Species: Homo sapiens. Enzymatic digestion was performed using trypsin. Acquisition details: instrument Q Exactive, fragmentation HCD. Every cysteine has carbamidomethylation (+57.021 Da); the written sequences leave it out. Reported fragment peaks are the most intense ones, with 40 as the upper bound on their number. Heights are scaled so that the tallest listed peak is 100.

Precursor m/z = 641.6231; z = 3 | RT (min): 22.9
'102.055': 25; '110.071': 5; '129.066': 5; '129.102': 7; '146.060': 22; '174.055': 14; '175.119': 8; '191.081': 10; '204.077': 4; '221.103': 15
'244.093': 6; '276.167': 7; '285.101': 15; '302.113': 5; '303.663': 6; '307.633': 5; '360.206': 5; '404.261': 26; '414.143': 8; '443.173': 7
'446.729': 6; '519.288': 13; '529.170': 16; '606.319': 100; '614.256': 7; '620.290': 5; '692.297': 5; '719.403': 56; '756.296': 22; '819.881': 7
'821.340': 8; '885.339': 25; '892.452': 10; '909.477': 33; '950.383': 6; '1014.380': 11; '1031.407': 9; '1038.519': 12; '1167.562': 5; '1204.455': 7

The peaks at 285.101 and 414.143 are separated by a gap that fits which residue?
Spacing 129.042 -> glutamate (E), residue mass 129.043.

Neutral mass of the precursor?
The value is 1921.847 Da, the product of (m/z − 1.00728) and 3.

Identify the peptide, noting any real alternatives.
#1 M[Oxidation]HEDINEEW[Trp->Kynurenin]ISDKTR - probable, 90%

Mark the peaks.
175.119  y1+
276.167  y2+
404.261  y3+
519.288  y4+
606.319  y5+
303.663  y5++
719.403  y6+
360.206  y6++
909.477  y7+
1038.519  y8+
1167.562  y9+
819.881  y13++
285.101  b2+
414.143  b3+
529.170  b4+
756.296  b6+
885.339  b7+
443.173  b7++
1014.380  b8+
1204.455  b9+
892.452  y7-NH3+
446.729  y7-NH3++
221.103  b2-CH4SO+
692.297  b6-CH4SO+
821.340  b7-CH4SO+
950.383  b8-CH4SO+
620.290  prec-CH4SO+++
244.093  int NE
102.055  imm. E
110.071  imm. H

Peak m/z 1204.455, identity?
m/z: 1204.455 | Ion: b9+ | Description: the first 9 residues (MHEDINEEW), charge 1+

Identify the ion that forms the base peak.
The ion y5+ gives the peak at m/z 606.319; it corresponds to the last 5 residues (SDKTR), charge 1+.

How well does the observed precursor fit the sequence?
Referenced to the computed m/z of 641.6231, the error is -0.1 ppm.